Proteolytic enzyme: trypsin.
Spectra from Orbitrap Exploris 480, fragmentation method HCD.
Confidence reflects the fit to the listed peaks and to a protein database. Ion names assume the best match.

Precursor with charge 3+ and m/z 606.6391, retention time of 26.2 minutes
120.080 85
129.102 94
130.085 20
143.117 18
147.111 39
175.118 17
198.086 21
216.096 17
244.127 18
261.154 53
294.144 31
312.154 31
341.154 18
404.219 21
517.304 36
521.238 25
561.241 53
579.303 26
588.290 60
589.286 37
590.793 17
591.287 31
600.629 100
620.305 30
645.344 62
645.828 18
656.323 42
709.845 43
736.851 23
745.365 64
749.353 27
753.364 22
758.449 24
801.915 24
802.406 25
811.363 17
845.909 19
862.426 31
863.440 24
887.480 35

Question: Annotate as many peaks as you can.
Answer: 147.111 [y1], 261.154 [y2], 521.238 [y4], 620.305 [y5], 749.353 [y6], 862.426 [y7], 709.845 [y12^2+], 745.365 [y13^2+], 801.915 [y14^2+], 216.096 [b2], 129.102 [y1-18], 130.085 [y1-17], 244.127 [y2-17], 579.303 [y10-18^2+], 736.851 [y13-17^2+], 198.086 [b2-18], 312.154 [b3-17], 753.364 [b7-18], 811.363 [b8-17], 590.793 [b11-18^2+], 591.287 [b11-17^2+], 600.629 [precursor-18^3+]

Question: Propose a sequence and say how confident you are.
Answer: QSLAENQGKLEVMENK, probability 0.99

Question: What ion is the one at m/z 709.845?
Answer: m/z 709.845 is assigned as y12^2+, that is, the last 12 residues (ENQGKLEVMENK), charge 2+.

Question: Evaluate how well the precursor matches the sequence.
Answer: From the calculated m/z, 606.6402, an error of -1.9 ppm follows.

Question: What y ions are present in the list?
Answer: y1, y2, y4, y5, y6, y7, y12, y13 and y14.

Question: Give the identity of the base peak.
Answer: Assignment for m/z 600.629: precursor-18^3+, i.e. the whole peptide after loss of water.